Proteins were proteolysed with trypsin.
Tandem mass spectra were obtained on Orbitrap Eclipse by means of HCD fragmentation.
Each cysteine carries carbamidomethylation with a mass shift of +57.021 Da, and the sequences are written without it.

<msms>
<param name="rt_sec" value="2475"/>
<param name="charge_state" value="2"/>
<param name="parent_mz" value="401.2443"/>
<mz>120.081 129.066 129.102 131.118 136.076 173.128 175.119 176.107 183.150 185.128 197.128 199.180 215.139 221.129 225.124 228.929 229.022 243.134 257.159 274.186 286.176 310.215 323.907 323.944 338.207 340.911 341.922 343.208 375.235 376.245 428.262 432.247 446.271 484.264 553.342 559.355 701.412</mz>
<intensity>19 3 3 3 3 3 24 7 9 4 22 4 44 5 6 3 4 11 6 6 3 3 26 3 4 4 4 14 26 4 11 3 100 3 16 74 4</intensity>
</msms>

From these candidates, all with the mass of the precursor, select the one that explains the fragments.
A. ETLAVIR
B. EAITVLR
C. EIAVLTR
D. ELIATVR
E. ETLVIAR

D.

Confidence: 99%
Matched peaks: 175.119 y1+, 185.128 int. IA, 215.139 a2+, 225.124 b2-H2O+, 243.134 b2+, 257.159 y2-NH3+, 274.186 y2+, 286.176 int. IAT, 338.207 b3-H2O+, 375.235 y3+, 428.262 y4-H2O+, 446.271 y4+, 559.355 y5+